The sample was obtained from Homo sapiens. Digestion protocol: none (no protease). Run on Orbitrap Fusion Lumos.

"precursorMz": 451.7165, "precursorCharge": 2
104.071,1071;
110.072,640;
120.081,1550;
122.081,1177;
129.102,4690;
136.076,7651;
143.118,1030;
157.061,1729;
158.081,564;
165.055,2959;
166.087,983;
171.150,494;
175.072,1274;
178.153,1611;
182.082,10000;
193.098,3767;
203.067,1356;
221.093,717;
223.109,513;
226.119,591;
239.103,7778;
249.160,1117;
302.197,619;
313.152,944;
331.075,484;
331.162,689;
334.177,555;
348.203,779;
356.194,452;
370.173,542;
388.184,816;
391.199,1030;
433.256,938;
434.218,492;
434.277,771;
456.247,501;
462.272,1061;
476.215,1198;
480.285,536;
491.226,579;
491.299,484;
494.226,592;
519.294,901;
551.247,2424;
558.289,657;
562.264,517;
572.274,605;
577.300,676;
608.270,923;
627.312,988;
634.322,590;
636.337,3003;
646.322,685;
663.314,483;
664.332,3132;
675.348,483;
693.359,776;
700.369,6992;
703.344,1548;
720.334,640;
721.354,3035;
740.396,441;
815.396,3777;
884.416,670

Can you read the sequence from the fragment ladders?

A precursor at m/z 451.7165 with charge 2+ means a neutral mass of 901.418 Da.

y series from the C-terminal end, starting value H2O + H+ (19.018):
y1 182.082: +163.064 = Y
y2 239.103: +57.021 = G
y 572.274: +333.171 = residues left unassigned
y 700.369: +128.095 = K
y 815.396: +115.027 = D
Gap from the last y ion to MH+: 87.03 = S

Reading the b ions from the N-terminus, with a proton (1.007) as the start:
b2 203.067: +202.060 = tentatively A + M, or C + V, or D + S, order unknown
b3 331.162: +128.095 = K
b4 494.226: +163.064 = Y
b5 551.247: +57.021 = G
b6 664.332: +113.085 = L/I
b7 721.354: +57.022 = G
Step from the final b ion to the whole peptide (MH+ - H2O): 163.06 = Y

The matched sequence, SDKYGLGY, has a theoretical mass of 901.418 Da. The steps do not tell L from I, so the letters chosen there are not shown by the ladders.

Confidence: very strong, 99%
Matched peaks: {"y1": 182.08, "y2": 239.10, "imm Y": 136.08, "y6": 700.37, "y7": 815.40, "b6": 664.33, "b7": 721.35, "a6": 636.34, "b5": 551.25, "b7-H2O": 703.34, "b2": 203.07, "a2": 175.07, "b4-H2O": 476.22, "internal KYGL": 462.27, "y4-H2O": 391.20, "b3-H2O": 313.15, "a7": 693.36, "y2-H2O": 221.09, "b3": 331.16, "b6-H2O": 646.32, "y5": 572.27, "b4": 494.23, "y3-H2O": 334.18}